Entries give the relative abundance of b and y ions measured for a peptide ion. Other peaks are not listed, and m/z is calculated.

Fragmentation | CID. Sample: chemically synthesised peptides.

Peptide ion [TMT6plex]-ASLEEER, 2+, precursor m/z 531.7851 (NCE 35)
<peaks>
175.119(180) "y1+"
301.207(70) "b1+"
304.162(740) "y2+"
388.239(70) "b2+"
433.204(190) "y3+"
501.323(170) "b3+"
562.247(20) "y4+"
630.366(520) "b4+"
675.331(30) "y5+"
759.409(1000) "b5+"
762.363(110) "y6+"
888.451(320) "b6+"
</peaks>

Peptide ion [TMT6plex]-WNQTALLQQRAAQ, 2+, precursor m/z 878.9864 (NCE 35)
<peaks>
416.250(218) "b1+"
445.252(38) "y4+"
464.272(13) "y8++"
530.292(167) "b2+"
573.310(77) "y5+"
614.344(26) "y11++"
658.351(282) "b3+"
671.365(38) "y12++"
701.369(218) "y6+"
734.915(385) "b10++"
759.399(218) "b4+"
770.433(436) "b11++"
805.952(692) "b12++"
814.453(744) "y7+"
830.436(1000) "b5+"
927.537(256) "y8+"
943.520(449) "b6+"
998.574(282) "y9+"
1056.604(487) "b7+"
1099.622(333) "y10+"
1184.662(256) "b8+"
1227.680(167) "y11+"
1312.721(64) "b9+"
1341.723(397) "y12+"
1610.896(26) "b12+"
</peaks>

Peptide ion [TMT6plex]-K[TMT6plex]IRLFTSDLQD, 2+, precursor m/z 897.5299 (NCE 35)
<peaks>
587.428(40) "b1+"
609.410(20) "b6++"
652.926(30) "b7++"
700.512(20) "b2+"
710.440(1000) "b8++"
766.982(90) "b9++"
831.011(390) "b10++"
856.613(20) "b3+"
1094.548(10) "y9+"
1207.632(20) "y10+"
1419.872(20) "b8+"
1532.956(10) "b9+"
</peaks>

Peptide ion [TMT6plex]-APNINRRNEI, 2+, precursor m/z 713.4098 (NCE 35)
<peaks>
301.207(130) "b1+"
448.269(20) "b6++"
512.303(30) "b3+"
526.320(140) "b7++"
531.289(60) "y4+"
563.310(90) "y9++"
583.341(140) "b8++"
625.387(100) "b4+"
647.862(1000) "b9++"
687.390(40) "y5+"
739.430(50) "b5+"
801.433(10) "y6+"
895.531(50) "b6+"
914.517(10) "y7+"
1125.612(50) "y9+"
</peaks>

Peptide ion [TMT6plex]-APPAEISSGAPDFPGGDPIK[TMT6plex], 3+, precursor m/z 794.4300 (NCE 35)
<peaks>
301.207(40) "b1+"
376.276(170) "y1+"
398.260(10) "b2+"
456.771(210) "y7++"
489.360(40) "y2+"
530.305(60) "y8++"
566.350(30) "b4+"
586.413(210) "y3+"
587.819(60) "y9++"
636.345(1000) "y10++"
671.864(90) "y11++"
695.393(140) "b5+"
700.375(110) "y12++"
701.440(90) "y4+"
743.891(110) "y13++"
758.461(150) "y5+"
787.407(10) "y14++"
808.477(90) "b6+"
815.482(30) "y6+"
843.949(30) "y15++"
895.509(80) "b7+"
908.470(30) "y16++"
912.535(420) "y7+"
943.989(20) "y17++"
982.541(60) "b8+"
1039.562(60) "b9+"
1041.041(50) "y19++"
1059.604(40) "y8+"
1110.599(490) "b10+"
1174.631(20) "y9+"
1271.683(240) "y10+"
1322.679(20) "b12+"
1469.747(70) "b13+"
</peaks>

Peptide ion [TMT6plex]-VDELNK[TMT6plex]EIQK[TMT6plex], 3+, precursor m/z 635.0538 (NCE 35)
<peaks>
329.239(120) "b1+"
376.276(210) "y1+"
444.266(590) "b2+"
504.334(330) "y2+"
552.363(130) "y5++"
573.308(240) "b3+"
579.350(260) "b6++"
609.385(150) "y6++"
617.418(330) "y3+"
643.871(510) "b7++"
665.927(380) "y7++"
686.392(220) "b4+"
700.414(420) "b8++"
730.448(1000) "y8++"
746.461(160) "y4+"
764.443(320) "b9++"
787.961(450) "y9++"
800.435(80) "b5+"
1103.719(20) "y5+"
1286.736(20) "b7+"
1399.820(20) "b8+"
</peaks>

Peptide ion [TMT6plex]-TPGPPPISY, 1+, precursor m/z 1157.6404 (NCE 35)
<peaks>
479.250(20) "y4+"
485.292(30) "b3+"
576.303(140) "y5+"
582.345(20) "b4+"
673.356(540) "y6+"
730.377(40) "y7+"
827.430(1000) "y8+"
889.534(120) "b7+"
976.567(240) "b8+"
</peaks>

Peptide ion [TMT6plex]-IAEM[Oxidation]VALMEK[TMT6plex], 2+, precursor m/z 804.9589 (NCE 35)
<peaks>
343.254(440) "b1+"
376.276(1000) "y1+"
414.291(300) "b2+"
505.318(490) "y2+"
543.334(570) "b3+"
598.317(20) "y8++"
633.835(20) "y9++"
636.359(720) "y3+"
690.369(280) "b4+"
749.443(520) "y4+"
789.438(340) "b5+"
820.480(640) "y5+"
860.475(330) "b6+"
919.548(300) "y6+"
973.559(450) "b7+"
1066.584(250) "y7+"
1104.599(280) "b8+"
1195.626(180) "y8+"
1233.642(540) "b9+"
1266.663(450) "y9+"
</peaks>

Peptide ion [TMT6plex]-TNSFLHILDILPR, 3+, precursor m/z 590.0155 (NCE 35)
<peaks>
272.172(30) "y2+"
385.256(40) "y3+"
465.256(1000) "b6++"
488.801(180) "y8++"
498.340(260) "y4+"
521.798(420) "b7++"
532.293(40) "b3+"
545.343(30) "y9++"
578.340(120) "b8++"
613.367(230) "y5+"
635.853(390) "b9++"
679.361(130) "b4+"
692.395(80) "b10++"
726.451(610) "y6+"
748.937(40) "b11++"
792.445(490) "b5+"
839.535(290) "y7+"
929.504(30) "b6+"
976.594(50) "y8+"
</peaks>

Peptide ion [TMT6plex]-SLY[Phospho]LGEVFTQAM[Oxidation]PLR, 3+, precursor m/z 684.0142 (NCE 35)
<peaks>
266.649(68) "y4++"
288.203(55) "y2+"
302.168(14) "y5++"
317.202(14) "b1+"
366.197(68) "y6++"
385.256(1000) "y3+"
416.721(206) "y7++"
430.286(96) "b2+"
490.255(520) "y8++"
532.291(603) "y4+"
539.789(274) "y9++"
603.328(712) "y5+"
604.311(712) "y10++"
632.821(411) "y11++"
673.316(192) "b3+"
689.363(55) "y12++"
731.387(315) "y6+"
786.400(178) "b4+"
810.878(68) "y13++"
832.435(452) "y7+"
843.422(68) "b5+"
867.420(68) "y14++"
972.464(480) "b6+"
979.503(206) "y8+"
1071.532(575) "b7+"
1078.571(41) "y9+"
1207.614(27) "y10+"
1218.601(151) "b8+"
1319.649(55) "b9+"
1447.707(41) "b10+"
</peaks>

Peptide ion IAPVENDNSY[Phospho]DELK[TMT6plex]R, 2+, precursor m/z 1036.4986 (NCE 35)
<peaks>
510.292(10) "b5+"
532.377(30) "y2+"
610.300(10) "y7++"
624.335(20) "b6+"
645.461(50) "y3+"
667.321(170) "y8++"
724.835(30) "y9++"
739.362(70) "b7+"
774.503(230) "y4+"
781.856(150) "y10++"
846.377(10) "y11++"
853.405(20) "b8+"
889.530(20) "y5+"
895.912(350) "y12++"
940.437(30) "b9+"
944.438(1000) "y13++"
949.443(70) "b14++"
979.957(300) "y14++"
1132.560(40) "y6+"
1183.467(10) "b10+"
1219.592(60) "y7+"
1298.494(50) "b11+"
1333.635(180) "y8+"
1427.536(10) "b12+"
1448.662(30) "y9+"
1562.705(10) "y10+"
1897.878(40) "b14+"
</peaks>

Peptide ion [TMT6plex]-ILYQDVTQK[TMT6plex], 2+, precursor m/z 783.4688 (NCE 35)
<peaks>
343.254(380) "b1+"
376.276(210) "y1+"
456.338(410) "b2+"
504.334(160) "y2+"
605.382(400) "y3+"
619.402(350) "b3+"
704.450(930) "y4+"
747.460(240) "b4+"
819.477(350) "y5+"
862.487(1000) "b5+"
947.536(370) "y6+"
961.556(260) "b6+"
1062.603(140) "b7+"
1110.599(660) "y7+"
1190.662(140) "b8+"
1223.683(770) "y8+"
</peaks>